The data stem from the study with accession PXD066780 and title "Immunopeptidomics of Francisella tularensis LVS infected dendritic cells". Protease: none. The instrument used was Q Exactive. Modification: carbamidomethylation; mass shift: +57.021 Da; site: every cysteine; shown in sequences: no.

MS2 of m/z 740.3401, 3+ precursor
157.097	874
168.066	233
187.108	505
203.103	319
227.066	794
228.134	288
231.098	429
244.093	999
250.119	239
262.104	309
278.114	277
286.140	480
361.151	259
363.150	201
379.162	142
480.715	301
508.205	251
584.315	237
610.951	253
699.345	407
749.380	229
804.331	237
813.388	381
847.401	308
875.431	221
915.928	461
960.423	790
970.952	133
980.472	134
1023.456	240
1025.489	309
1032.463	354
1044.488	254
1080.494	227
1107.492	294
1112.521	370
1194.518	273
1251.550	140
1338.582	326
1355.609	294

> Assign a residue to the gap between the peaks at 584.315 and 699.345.
The gap is 115.030, which matches aspartate (D), residue mass 115.027.

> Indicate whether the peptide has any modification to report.
Yes, the peptide is modified: oxidation on M9.

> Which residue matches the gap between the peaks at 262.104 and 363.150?
Peak-to-peak difference 101.046; matches threonine (T), residue mass 101.048.

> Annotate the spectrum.
y2 (262.10); y3 (363.15); y9 (1025.49); y10 (1112.52); b2 (157.10); b3 (286.14); b6 (584.32); b7 (699.35); b8 (813.39); b9 (960.42); b9^2 (480.72); b10 (1107.49); b11 (1194.52); b12 (1251.55); b13 (1338.58); b16^2 (847.40); y2-H2O (244.09); y4-H2O (508.21); y18-NH3^2 (1023.46); b18-NH3^2 (970.95); internal TE-CO (203.10); internal IN (228.13); internal TE (231.10); internal NY-CO (250.12); internal NY (278.11); internal NYT-H2O (361.15); internal NYT (379.16)

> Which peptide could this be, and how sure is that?
GVEAARDNM(+15.99)FSGSKINYTEN (99%)

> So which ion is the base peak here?
The peak at m/z 244.093 comes from y2-H2O, that is, the last 2 residues (EN), charge 1+ after loss of water.

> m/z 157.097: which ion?
At m/z 157.097: b2, corresponding to the first 2 residues (GV), charge 1+.

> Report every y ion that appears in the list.
y2, y3, y9 and y10.